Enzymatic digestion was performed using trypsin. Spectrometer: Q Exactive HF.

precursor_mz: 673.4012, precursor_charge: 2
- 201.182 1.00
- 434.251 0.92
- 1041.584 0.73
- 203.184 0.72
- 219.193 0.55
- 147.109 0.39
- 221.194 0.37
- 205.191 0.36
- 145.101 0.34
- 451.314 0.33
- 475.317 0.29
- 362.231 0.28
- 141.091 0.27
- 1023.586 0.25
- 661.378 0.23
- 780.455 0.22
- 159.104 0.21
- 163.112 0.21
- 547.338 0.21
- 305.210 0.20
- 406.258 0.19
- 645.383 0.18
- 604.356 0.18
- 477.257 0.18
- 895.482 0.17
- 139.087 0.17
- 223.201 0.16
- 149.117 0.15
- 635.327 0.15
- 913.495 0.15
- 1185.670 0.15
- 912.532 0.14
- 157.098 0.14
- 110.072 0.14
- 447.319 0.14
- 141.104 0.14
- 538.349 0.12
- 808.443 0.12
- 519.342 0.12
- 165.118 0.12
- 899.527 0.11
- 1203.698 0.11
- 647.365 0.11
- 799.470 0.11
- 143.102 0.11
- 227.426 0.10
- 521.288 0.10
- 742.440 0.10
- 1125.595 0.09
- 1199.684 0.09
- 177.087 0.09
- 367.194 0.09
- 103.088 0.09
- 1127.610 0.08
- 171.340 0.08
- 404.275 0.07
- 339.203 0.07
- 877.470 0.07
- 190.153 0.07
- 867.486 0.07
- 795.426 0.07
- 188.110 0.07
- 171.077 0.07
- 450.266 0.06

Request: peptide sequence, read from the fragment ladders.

Neutral precursor mass: 1344.788 Da, from m/z 673.4012 at charge 2+.

y series, read from the C-terminus, beginning at water plus a proton (19.018):
y1 451.314: +432.296 = K(+304.21)
y2 538.349: +87.035 = S
y4 742.440: +204.091 = perhaps F + G (order unknown)
y5 799.470: +57.030 = G
Interval from the last y ion to the full peptide (MH+): 546.33 = perhaps E + L/I, or N + Q, after taking off the terminal +304.21 (order unknown)

The b series is read from the N-terminus and starts from a proton (1.007):
b1 434.251: +433.244 = E with the terminal +304.21
b2 547.338: +113.087 = L/I
b3 604.356: +57.018 = G
b4 661.378: +57.022 = G
b5 808.443: +147.065 = F
b6 895.482: +87.039 = S
From the last b ion up to MH+ less water: 432.30 = K(+304.21)

(+304.21)-ELGGFSK(+304.21), calculated mass 1344.786 Da, is the peptide that was matched. Note that the steps do not separate L from I.

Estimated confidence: secure
Marked peaks: 434.251 = b1, 451.314 = y1, 661.378 = b4, 780.455 = a5, 547.338 = b2, 305.210 = intact tag, 406.258 = a1, 604.356 = b3, 895.482 = b6, 912.532 = y6, 538.349 = y2, 808.443 = b5, 519.342 = a2, 799.470 = y5, 742.440 = y4, 877.470 = b6-H2O, 867.486 = a6